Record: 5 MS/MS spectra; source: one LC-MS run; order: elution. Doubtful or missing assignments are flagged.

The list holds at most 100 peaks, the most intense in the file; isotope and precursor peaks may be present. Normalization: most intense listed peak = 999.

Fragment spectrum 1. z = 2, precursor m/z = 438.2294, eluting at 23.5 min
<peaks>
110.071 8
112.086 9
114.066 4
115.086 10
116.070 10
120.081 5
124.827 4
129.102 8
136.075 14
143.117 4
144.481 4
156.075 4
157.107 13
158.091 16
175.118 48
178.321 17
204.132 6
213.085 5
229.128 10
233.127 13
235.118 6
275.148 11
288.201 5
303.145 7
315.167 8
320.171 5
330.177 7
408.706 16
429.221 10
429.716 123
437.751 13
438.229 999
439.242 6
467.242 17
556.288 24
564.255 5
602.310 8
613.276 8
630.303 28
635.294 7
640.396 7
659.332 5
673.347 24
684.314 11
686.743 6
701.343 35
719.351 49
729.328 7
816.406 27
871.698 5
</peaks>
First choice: unassigned

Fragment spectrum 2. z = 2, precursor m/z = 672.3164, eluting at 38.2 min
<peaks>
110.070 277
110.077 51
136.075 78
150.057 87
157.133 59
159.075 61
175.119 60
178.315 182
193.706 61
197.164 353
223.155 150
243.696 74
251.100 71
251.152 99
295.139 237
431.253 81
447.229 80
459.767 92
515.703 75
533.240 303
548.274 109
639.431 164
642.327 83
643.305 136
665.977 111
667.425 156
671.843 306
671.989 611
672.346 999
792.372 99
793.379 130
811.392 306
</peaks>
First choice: unknown

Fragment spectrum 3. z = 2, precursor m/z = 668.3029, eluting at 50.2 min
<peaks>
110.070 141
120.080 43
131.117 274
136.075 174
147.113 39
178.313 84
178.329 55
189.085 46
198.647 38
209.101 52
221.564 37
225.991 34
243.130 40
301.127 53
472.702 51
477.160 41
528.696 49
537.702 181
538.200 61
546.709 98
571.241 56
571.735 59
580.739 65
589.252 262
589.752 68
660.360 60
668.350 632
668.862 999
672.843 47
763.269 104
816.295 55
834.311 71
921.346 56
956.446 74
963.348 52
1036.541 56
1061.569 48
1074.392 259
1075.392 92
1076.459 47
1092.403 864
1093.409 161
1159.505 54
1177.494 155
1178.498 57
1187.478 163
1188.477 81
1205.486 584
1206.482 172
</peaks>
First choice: unknown

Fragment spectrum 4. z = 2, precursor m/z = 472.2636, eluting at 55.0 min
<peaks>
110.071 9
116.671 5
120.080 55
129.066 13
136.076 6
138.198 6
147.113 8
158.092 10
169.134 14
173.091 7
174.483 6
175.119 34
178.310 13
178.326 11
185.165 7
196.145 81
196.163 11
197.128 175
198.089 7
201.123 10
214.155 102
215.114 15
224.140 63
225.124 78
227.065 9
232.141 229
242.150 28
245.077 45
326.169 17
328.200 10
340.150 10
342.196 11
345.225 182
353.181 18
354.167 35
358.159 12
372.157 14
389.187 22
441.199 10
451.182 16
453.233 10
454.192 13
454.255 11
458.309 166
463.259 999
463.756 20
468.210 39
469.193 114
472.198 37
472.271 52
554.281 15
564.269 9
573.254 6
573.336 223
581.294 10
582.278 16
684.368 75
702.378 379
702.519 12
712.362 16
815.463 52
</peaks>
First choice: QLEDLLGR
Posterior probability: 0.99
Explained peaks: 175.119 [y1]; 232.141 [y2]; 345.225 [y3]; 458.309 [y4]; 573.336 [y5]; 702.378 [y6]; 815.463 [y7]; 242.150 [b2]; 158.092 [y1-NH3]; 215.114 [y2-NH3]; 328.200 [y3-NH3]; 684.368 [y6-H2O]; 224.140 [b2-H2O]; 225.124 [b2-NH3]; 353.181 [b3-H2O]; 354.167 [b3-NH3]; 468.210 [b4-H2O]; 469.193 [b4-NH3]; 581.294 [b5-H2O]; 582.278 [b5-NH3]; 214.155 [a2]; 463.259 [prec-H2O^2]; 227.065 [ED-H2O internal]; 245.077 [ED internal]; 340.150 [LED-H2O internal]; 358.159 [LED internal]

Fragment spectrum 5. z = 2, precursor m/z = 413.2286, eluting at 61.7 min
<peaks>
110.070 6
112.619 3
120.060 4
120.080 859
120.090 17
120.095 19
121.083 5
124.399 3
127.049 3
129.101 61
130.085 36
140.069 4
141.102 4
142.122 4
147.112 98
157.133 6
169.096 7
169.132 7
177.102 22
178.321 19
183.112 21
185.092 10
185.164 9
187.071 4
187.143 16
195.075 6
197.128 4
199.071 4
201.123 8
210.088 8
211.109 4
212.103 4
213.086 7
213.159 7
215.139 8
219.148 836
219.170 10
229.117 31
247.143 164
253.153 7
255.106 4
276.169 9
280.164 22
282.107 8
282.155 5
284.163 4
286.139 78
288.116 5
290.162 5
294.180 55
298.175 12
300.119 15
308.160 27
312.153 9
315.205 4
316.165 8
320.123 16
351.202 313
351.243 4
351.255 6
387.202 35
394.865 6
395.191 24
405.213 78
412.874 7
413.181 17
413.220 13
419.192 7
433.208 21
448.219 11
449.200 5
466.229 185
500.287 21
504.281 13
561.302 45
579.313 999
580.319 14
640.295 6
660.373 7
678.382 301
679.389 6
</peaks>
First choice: FVLDGFK
Posterior probability: 0.98
Explained peaks: 147.112 [y1]; 294.180 [y2]; 351.202 [y3]; 466.229 [y4]; 579.313 [y5]; 290.162 [y5^2]; 678.382 [y6]; 247.143 [b2]; 129.101 [y1-H2O]; 130.085 [y1-NH3]; 276.169 [y2-H2O]; 448.219 [y4-H2O]; 449.200 [y4-NH3]; 561.302 [y5-H2O]; 660.373 [y6-H2O]; 219.148 [a2]; 185.164 [VL-CO internal]; 201.123 [LD-CO internal]; 213.159 [VL internal]; 229.117 [LD internal]; 286.139 [LDG internal]; 320.123 [DGF internal]; 433.208 [LDGF internal]; 120.080 [F immonium]; 121.083 [F immonium+i]; 580.319 [y5+i]; 679.389 [y6+i]

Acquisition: Organisms in this study: Yarrowia lipolytica and Rhodotorula toruloides. The proteins underwent trypsin digestion. Fragmentation method: HCD.